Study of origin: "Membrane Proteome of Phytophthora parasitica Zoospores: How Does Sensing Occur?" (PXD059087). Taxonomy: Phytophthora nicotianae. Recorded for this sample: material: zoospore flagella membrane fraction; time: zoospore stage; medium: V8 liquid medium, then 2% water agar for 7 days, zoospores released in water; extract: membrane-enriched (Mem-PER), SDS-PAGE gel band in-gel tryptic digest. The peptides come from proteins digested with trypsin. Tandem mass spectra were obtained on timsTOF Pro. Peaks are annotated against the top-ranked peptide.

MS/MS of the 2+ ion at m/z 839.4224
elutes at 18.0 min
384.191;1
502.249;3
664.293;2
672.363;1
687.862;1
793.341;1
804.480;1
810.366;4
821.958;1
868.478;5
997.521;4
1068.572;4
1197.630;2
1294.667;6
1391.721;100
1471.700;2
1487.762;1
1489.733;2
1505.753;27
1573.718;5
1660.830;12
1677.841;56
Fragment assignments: 502.249: y4, 672.363: y6, 868.478: y8, 997.521: y9, 1068.572: y10, 1197.630: y11, 1294.667: y12, 1391.721: y13, 1505.753: y14, 384.191: b4, 810.366: b8, 1487.762: y14-18, 664.293: b7-17, 793.341: b8-17, 1677.841: p
Suggested sequence: ATNPPEAEPVAVEEPK
Match confidence: high
Elemental formula: C73H116N18O27 | Mass error: +2.7 ppm | Explained intensity: 90% | Cleavages seen: 9 of 15 | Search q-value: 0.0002 | Observed mass: 1676.830 Da | Specificity: one end was not made by the enzyme | Residues the ladder does not order: A1-T2, P9-V10, A11-V12, E13-K16